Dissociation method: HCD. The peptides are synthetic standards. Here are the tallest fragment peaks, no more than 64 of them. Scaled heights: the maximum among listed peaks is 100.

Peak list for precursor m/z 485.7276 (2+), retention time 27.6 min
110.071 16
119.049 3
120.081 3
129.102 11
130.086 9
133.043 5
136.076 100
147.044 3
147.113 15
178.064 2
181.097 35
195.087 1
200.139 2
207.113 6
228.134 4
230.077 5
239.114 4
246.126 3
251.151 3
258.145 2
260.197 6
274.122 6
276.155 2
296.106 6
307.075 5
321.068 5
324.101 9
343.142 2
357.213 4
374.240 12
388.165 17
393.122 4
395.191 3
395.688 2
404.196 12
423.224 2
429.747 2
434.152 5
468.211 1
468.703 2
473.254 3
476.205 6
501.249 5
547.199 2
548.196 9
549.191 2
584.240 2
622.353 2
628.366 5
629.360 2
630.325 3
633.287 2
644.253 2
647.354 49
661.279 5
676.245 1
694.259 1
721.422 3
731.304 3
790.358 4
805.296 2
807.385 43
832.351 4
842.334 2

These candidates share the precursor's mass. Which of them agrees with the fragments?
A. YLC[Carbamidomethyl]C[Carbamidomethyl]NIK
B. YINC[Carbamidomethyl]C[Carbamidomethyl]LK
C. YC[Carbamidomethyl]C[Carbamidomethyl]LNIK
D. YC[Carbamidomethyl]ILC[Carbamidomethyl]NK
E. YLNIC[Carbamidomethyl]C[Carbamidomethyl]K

C. Totals of matched b and y ions: 5 for A, 4 for B, 7 for C, 5 for D and 3 for E.

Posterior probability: 0.98
Peaks accounted for:
129.102	y1-18
130.086	y1-17
133.043	imm C(cam)
136.076	imm Y
147.113	y1
200.139	internal-LN-28
228.134	internal-LN
246.126	internal-C[Carbamidomethyl]L-28
260.197	y2
274.122	internal-C[Carbamidomethyl]L
296.106	a2
321.068	internal-C[Carbamidomethyl]C[Carbamidomethyl]
324.101	b2
357.213	y3-17
374.240	y3
388.165	internal-C[Carbamidomethyl]LN
404.196	y6^2
434.152	internal-C[Carbamidomethyl]C[Carbamidomethyl]L
501.249	internal-C[Carbamidomethyl]LNI
548.196	internal-C[Carbamidomethyl]C[Carbamidomethyl]LN
630.325	y5-17
647.354	y5
790.358	y6-17
807.385	y6